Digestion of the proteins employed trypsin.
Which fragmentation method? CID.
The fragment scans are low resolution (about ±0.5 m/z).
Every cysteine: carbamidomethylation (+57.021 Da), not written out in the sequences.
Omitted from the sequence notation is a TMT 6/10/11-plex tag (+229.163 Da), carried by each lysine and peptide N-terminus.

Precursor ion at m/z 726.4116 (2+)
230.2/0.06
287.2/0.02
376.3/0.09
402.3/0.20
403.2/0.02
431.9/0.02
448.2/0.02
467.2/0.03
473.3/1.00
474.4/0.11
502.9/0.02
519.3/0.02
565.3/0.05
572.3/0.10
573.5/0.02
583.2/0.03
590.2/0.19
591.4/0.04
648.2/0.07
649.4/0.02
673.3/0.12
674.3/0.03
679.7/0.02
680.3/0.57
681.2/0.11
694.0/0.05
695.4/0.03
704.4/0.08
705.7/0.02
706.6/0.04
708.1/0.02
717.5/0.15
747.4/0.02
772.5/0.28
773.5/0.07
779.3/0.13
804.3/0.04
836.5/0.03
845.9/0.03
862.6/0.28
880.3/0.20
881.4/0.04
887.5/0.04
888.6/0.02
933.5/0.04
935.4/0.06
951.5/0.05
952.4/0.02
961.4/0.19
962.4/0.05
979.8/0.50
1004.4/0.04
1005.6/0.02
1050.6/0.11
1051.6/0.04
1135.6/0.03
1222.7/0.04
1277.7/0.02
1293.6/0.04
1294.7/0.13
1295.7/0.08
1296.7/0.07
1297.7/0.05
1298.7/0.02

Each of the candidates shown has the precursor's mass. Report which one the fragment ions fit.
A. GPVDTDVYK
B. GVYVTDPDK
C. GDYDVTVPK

Selected: C, GDYDVTVPK.

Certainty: confident, 99%
Labelled peaks:
* 287.2 = b1
* 376.3 = y1
* 402.3 = b2
* 403.2 = b2 13C
* 473.3 = y2
* 474.4 = y2 13C
* 565.3 = b3
* 572.3 = y3
* 573.5 = y3 13C
* 583.2 = y8++
* 673.3 = y4
* 674.3 = y4 13C
* 680.3 = b4
* 681.2 = b4 13C
* 717.5 = p-H2O++
* 772.5 = y5
* 773.5 = y5 13C
* 779.3 = b5
* 880.3 = b6
* 881.4 = b6 13C
* 887.5 = y6
* 888.6 = y6 13C
* 951.5 = a7
* 961.4 = b7-H2O
* 962.4 = b7-H2O 13C
* 1050.6 = y7
* 1051.6 = y7 13C